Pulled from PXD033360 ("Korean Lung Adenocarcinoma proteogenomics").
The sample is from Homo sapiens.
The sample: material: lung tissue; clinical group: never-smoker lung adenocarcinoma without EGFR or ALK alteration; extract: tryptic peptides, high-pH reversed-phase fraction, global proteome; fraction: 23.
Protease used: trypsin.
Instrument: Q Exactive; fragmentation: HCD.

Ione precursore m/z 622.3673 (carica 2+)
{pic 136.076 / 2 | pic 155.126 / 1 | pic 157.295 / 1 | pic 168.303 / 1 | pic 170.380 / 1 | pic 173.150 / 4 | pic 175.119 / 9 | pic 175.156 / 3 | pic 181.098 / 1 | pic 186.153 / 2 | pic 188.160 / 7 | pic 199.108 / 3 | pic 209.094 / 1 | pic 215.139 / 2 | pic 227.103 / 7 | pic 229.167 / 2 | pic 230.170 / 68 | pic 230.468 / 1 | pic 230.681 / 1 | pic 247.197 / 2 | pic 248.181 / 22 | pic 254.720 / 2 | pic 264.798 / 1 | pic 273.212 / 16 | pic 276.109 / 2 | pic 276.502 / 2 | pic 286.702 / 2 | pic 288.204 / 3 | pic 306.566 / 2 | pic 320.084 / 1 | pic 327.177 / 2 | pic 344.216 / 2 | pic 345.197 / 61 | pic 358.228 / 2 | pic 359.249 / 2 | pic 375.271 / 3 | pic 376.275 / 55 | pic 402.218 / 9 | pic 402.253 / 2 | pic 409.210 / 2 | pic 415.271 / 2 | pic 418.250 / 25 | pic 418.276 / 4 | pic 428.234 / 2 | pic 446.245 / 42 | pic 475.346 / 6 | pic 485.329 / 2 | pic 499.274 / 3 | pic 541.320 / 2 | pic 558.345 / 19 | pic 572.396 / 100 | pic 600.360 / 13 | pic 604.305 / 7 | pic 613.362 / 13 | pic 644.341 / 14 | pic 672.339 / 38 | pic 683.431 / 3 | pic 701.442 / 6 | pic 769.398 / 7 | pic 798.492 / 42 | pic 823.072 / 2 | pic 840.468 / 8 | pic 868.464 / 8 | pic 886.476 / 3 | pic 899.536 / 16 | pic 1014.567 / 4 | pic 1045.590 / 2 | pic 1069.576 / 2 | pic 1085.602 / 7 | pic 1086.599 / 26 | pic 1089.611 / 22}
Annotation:
y1 376.275
y2 475.346
y3 572.396
y4 701.442
y5 798.492
y6 899.536
b1 345.197
b2 446.245
b4 672.339
b5 769.398
b6 868.464
y1-NH3 359.249
y4-H2O 683.431
b2-H2O 428.234
a2 418.250
a4 644.341
a6 840.468
prec-H2O++ 613.362
TP-H2O internal 181.098
TP internal 199.108
PE-H2O internal 209.094
PE internal 227.103
tag ion 230.170
Potential peptides: {"[TMT6plex]-DTPEPVK[TMT6plex]": "very strong"}
Mods: a TMT 6/10/11-plex tag on the N-terminus and a TMT 6/10/11-plex tag on K7
Elemental formula: C50[13C]8H96N10[15N]2O17
Calculated monoisotopic mass: 1242.7225 Da
Error: -2.0 ppm
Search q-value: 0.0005
Protein's organism: Homo sapiens
Stretches of unproven order: none